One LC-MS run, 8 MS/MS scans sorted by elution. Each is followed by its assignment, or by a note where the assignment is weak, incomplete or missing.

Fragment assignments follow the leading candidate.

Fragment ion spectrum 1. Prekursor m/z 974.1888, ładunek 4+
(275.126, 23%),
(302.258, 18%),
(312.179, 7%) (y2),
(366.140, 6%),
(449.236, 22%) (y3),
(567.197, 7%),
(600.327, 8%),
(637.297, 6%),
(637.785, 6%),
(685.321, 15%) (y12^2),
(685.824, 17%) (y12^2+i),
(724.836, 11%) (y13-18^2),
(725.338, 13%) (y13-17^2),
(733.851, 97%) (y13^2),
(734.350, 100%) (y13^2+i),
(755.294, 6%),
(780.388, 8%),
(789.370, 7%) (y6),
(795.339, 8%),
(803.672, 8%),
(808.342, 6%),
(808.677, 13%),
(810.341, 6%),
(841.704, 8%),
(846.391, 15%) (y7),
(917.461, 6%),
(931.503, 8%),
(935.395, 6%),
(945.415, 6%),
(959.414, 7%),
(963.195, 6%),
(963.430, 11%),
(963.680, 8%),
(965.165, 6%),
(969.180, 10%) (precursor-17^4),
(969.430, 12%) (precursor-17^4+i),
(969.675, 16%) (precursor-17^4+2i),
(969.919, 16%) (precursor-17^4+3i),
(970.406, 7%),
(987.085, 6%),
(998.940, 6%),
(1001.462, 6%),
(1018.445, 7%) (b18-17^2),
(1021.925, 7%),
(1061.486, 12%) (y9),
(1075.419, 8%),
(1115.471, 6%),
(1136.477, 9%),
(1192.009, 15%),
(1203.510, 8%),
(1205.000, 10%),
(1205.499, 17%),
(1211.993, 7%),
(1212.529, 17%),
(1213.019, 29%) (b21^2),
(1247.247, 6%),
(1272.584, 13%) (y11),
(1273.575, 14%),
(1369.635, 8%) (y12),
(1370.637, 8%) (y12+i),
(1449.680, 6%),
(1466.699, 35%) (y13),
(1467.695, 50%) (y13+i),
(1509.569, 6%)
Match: GPPPHRHHPHGHDFHDHGPC[Carbamidomethyl]DPPPNSQGPQDHHR isolated at M+3, probability 0.60

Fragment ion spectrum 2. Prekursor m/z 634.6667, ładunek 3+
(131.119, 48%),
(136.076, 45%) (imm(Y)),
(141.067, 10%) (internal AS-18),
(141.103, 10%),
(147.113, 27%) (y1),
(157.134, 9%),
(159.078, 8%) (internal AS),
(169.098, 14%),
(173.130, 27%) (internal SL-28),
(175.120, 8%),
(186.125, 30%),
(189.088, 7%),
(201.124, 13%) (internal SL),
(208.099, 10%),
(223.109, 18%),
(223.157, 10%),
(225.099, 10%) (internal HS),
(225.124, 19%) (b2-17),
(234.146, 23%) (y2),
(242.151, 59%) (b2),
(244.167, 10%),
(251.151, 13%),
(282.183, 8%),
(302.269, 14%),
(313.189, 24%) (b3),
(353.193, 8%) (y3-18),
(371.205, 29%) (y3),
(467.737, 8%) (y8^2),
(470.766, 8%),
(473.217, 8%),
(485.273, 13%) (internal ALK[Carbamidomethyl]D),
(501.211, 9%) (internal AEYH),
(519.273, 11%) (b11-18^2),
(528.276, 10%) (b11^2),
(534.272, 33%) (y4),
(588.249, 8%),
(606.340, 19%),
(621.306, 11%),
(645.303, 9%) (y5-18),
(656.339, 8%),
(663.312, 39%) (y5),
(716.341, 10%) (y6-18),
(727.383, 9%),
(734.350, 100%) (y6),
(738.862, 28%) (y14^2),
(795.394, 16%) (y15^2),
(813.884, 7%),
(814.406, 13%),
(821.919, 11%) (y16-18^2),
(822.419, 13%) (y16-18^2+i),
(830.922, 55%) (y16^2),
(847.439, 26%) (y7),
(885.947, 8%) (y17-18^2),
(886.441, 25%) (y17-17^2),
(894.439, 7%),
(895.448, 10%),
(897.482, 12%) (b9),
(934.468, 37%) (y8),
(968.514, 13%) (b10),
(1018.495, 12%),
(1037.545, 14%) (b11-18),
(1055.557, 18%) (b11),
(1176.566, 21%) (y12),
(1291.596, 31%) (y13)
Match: LQALK[Carbamidomethyl]DGGGASLAEYHSK, probability 0.75

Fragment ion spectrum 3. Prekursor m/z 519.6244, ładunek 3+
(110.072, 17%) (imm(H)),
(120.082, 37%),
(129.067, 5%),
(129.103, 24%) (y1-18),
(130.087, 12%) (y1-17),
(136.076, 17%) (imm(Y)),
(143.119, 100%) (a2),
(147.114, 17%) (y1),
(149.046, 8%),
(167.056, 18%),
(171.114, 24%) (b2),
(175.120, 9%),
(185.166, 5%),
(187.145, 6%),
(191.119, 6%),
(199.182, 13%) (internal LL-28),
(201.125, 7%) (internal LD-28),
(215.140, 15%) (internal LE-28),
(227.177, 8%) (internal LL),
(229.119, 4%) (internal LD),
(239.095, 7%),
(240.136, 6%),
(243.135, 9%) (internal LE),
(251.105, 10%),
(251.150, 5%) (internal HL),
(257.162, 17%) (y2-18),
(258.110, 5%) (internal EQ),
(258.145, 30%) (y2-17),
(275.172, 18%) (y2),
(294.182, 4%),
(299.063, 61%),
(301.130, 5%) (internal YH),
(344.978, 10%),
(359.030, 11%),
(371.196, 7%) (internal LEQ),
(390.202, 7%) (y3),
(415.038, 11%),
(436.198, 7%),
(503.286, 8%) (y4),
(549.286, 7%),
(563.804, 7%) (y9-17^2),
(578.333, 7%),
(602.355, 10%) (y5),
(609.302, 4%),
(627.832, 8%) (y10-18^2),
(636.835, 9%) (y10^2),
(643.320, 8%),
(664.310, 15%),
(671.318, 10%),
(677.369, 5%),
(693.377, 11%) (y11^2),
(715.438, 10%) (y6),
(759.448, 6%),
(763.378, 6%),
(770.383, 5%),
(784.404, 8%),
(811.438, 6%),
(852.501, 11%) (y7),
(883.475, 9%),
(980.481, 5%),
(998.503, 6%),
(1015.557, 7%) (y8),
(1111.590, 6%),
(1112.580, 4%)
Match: GLLEQYHLVLDQK isolated at M+1, probability 0.99

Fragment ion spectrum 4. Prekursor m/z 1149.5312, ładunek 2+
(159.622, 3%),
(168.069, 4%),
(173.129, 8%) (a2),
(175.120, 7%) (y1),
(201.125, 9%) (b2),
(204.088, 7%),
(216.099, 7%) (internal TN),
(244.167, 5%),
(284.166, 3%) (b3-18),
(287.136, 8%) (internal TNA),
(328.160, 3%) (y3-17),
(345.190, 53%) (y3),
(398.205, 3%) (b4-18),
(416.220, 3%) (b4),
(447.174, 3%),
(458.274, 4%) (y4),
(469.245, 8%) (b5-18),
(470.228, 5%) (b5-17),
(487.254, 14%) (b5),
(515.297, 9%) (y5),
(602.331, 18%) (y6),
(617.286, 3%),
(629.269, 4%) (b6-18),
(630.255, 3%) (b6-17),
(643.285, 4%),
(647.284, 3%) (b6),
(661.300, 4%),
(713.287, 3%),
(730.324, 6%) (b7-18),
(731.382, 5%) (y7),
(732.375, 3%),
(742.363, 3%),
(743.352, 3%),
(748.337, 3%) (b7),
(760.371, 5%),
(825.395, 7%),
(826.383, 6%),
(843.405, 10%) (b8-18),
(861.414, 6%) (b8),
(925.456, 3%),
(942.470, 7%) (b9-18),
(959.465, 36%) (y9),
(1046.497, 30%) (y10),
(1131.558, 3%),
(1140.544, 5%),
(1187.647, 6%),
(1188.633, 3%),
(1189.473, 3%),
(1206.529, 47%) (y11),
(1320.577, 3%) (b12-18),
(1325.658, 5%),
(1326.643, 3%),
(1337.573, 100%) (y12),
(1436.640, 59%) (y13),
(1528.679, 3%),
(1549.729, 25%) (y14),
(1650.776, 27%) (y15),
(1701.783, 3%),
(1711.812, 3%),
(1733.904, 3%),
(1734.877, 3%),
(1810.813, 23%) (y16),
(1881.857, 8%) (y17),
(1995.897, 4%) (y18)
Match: TVTNAC[Carbamidomethyl]TLVMC[Carbamidomethyl]SPMESGLP[Oxidation]GR isolated at M+1, probability 0.99

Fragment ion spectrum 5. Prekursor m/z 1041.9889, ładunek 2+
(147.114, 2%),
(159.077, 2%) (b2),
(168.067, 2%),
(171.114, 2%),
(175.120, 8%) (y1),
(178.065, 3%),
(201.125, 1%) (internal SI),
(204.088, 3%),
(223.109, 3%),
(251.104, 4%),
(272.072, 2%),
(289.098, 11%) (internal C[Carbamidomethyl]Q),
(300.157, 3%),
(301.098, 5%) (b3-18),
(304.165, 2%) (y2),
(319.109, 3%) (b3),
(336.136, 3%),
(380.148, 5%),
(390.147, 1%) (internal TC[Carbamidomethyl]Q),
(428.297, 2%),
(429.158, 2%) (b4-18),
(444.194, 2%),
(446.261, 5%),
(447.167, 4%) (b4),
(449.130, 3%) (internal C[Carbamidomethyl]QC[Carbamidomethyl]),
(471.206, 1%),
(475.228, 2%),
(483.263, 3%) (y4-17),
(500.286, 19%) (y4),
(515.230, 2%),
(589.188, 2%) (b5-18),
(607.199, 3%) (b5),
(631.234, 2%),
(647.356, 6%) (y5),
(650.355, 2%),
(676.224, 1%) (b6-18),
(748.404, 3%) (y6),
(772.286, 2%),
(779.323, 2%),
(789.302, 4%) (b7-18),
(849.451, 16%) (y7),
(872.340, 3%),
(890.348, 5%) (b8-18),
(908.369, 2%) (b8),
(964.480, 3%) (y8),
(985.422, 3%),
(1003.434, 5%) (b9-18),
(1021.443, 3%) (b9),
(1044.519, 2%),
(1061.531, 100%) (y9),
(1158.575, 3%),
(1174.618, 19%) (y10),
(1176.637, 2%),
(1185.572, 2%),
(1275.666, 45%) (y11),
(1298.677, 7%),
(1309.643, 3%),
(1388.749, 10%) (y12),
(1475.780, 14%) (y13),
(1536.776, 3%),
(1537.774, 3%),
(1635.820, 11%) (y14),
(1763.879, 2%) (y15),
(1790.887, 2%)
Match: GTC[Carbamidomethyl]QC[Carbamidomethyl]SITLPDTTFPVER isolated at M+1, probability 0.99

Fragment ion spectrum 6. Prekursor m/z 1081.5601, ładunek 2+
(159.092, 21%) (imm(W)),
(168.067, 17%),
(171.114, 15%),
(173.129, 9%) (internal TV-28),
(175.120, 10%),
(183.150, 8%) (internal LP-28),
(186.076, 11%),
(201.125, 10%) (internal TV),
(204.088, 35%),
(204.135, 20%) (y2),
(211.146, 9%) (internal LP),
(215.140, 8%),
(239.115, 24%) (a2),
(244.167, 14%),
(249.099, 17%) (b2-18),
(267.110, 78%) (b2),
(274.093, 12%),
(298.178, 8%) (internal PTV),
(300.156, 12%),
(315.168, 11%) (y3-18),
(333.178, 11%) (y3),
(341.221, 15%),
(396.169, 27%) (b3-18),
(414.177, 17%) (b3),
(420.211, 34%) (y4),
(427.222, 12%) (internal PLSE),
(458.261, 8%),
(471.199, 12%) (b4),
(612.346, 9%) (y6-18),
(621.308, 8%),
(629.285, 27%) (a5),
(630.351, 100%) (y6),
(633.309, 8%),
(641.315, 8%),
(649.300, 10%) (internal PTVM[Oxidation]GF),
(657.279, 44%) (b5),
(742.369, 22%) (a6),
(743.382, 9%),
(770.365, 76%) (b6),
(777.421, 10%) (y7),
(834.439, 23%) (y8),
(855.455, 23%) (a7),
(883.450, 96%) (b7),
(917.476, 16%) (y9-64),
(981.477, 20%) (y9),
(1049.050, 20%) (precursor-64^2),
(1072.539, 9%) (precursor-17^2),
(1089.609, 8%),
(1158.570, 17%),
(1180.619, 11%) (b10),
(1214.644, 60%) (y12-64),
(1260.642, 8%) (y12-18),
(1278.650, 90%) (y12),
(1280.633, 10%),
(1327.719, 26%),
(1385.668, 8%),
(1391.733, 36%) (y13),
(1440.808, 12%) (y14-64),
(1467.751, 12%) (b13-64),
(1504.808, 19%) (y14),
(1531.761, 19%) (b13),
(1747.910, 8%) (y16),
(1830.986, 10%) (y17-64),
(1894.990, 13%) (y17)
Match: HEFGWILPTVM[Oxidation]GFPLSEGK isolated at M+1, probability 0.90

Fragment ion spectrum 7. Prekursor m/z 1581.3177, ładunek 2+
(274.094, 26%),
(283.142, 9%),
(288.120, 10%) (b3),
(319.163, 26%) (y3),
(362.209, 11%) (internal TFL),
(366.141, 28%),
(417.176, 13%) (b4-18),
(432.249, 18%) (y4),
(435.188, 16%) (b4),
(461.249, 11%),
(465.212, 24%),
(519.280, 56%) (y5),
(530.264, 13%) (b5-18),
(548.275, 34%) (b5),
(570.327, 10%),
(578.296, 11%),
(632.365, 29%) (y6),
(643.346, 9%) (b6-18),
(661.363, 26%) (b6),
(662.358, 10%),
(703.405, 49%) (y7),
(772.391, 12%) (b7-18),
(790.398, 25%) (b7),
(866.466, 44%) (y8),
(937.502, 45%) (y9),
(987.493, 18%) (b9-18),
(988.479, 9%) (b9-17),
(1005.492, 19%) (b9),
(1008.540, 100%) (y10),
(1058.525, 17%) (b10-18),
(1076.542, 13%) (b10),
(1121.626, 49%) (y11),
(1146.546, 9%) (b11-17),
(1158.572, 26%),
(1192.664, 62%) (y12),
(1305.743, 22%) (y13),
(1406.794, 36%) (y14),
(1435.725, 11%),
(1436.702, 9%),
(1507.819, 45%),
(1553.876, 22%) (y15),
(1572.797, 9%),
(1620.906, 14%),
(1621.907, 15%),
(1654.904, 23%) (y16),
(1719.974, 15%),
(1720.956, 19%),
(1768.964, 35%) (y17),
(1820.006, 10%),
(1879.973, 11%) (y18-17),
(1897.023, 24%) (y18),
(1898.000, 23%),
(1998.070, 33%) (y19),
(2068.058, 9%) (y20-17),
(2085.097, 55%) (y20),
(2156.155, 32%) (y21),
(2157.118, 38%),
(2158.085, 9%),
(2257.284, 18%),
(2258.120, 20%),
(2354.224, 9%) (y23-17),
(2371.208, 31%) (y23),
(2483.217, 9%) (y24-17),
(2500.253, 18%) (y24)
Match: ADTFLLENTASTQNTFTLAIAAYALSLGDK isolated at M+1, probability 0.99

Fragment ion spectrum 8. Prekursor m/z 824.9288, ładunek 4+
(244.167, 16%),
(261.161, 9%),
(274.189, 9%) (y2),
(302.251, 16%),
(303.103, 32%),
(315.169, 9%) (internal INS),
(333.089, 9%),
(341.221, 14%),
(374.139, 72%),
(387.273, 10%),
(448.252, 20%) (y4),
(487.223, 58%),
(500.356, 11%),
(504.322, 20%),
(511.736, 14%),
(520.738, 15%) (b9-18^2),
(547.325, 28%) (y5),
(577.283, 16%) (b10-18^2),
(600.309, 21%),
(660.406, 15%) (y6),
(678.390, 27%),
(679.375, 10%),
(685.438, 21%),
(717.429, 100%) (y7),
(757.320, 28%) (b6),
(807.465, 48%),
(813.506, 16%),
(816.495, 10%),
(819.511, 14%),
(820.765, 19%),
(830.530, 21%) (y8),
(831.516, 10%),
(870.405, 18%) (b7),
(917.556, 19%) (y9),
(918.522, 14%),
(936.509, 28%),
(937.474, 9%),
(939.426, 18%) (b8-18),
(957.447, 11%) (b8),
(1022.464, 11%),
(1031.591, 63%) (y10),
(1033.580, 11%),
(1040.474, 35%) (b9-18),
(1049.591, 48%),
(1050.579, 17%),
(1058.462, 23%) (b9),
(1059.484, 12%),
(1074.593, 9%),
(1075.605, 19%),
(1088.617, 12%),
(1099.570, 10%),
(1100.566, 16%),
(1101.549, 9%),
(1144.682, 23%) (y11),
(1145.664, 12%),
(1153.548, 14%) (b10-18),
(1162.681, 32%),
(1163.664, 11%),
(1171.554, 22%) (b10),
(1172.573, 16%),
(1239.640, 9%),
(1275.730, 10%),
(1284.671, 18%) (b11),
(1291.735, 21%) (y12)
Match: HLDEFDLSTILTTDSSDLFINSIGIVSSVR isolated at M+2, probability 0.99

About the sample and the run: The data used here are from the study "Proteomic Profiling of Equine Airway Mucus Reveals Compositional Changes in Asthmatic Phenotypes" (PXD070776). The sample derives from Equus caballus. The study asks how the protein composition of airway mucus changes in equine asthma. Mucus was isolated from bronchoalveolar lavage fluid of healthy horses and of horses with mild to moderate or severe asthma, mostly in technical triplicate, and quantified by label-free proteomics. Conditions of this sample: material: airway mucus from bronchoalveolar lavage fluid; extract: Alcian Blue precipitated mucus pellet, FASP tryptic digest. Cleavage enzyme: trypsin. Instrument: Q Exactive HF (fragmentation by HCD).